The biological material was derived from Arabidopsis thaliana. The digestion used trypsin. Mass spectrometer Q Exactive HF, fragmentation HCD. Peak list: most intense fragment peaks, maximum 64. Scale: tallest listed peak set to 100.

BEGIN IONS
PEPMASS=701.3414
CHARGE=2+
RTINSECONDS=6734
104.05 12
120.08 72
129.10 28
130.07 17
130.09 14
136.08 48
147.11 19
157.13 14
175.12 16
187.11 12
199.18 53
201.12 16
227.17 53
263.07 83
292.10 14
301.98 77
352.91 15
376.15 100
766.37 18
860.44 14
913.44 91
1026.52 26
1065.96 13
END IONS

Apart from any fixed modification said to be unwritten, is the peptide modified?
Yes, as follows: oxidation on M1.

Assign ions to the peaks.
175.12 → y1+
766.37 → y6+
913.44 → y7+
1026.52 → y8+
263.07 → b2+
376.15 → b3+
199.18 → int LL-CO
227.17 → int LL
104.05 → Imm-M
120.08 → Imm-F

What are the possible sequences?
- M[Oxidation]DLLFDEIFSR (prob. 99%)

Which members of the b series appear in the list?
b2 and b3.

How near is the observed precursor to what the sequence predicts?
Compared with the calculated m/z (701.3396), the error amounts to +2.6 ppm.

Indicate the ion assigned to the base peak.
The annotation at m/z 376.15 is b3+, which stands for the first 3 residues (MDL), charge 1+.

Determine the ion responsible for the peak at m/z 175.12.
m/z 175.12 = y1+; the last residue (R), charge 1+.